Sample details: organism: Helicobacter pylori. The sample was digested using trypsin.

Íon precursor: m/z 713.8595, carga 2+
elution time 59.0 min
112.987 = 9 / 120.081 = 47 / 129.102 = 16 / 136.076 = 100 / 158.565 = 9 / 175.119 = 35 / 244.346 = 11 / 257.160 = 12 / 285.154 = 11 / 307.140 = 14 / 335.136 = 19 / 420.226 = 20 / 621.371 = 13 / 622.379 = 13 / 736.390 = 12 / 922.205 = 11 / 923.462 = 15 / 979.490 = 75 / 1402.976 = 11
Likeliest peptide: YGGGIGWDFSLVR (very likely, 90%)
Mods: none | Formula: C67H95N17O18 | Monoisotopic mass: 1425.7041 Da | Mass error: +0.2 ppm | Backbone bonds with an ion: 5 of 12 | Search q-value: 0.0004 | Protein match: Ribonucleoside-diphosphate reductase subunit alpha (nrdA, P55982) | Residues: 241-253 | Order not shown by the fragments: Y1-G4, G6-W7, F9-V12
Labelled peaks: 120.081 (imm F) | 136.076 (imm Y) | 175.119 (y1) | 257.160 (y2-NH3) | 285.154 (GGGI internal) | 307.140 (a4) | 335.136 (b4) | 621.371 (y5) | 736.390 (y6) | 979.490 (y8)